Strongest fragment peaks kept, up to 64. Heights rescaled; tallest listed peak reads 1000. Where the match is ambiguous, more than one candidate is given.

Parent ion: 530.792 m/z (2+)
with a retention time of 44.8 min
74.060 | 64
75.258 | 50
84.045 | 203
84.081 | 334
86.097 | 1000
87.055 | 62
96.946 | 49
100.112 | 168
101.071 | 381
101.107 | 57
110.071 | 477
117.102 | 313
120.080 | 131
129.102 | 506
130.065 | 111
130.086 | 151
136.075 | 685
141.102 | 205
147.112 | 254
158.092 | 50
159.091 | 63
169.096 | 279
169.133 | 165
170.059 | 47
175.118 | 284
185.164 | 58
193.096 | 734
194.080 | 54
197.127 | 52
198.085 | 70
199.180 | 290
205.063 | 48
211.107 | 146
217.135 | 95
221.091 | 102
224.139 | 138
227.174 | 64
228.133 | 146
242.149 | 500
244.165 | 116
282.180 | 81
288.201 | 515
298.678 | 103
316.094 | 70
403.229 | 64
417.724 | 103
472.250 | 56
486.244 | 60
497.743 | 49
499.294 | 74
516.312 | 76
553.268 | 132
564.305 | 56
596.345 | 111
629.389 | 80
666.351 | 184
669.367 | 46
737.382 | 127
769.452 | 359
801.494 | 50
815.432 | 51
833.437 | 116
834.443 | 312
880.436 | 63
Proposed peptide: VQGM[+15.9949]ILDLR
Match confidence: very high
Runners-up: none found
Elemental formula: C45H81N13O14S; Intensity explained: 29%; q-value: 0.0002; Organism: Nitrospira moscoviensis; Precursor neutral mass: 1059.569 Da; Residues whose order the peaks leave open: V1-Q2, G3-M4
Peak identities:
mz,ion
86.097,imm. L/I
288.201,y2
101.071,imm. Q
769.452,y7-CH4SO
175.118,y1
84.045,imm. Q-NH3
228.133,b2
211.107,b2-NH3
629.389,y5
516.312,y4
403.229,y3
472.250,y8-H2O++
815.432,y7-H2O
158.092,y1-NH3

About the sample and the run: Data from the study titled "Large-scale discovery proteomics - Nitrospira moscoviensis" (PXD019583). Sample origin: Nitrospira moscoviensis. The peptides come from proteins digested with trypsin. Acquired on Q Exactive.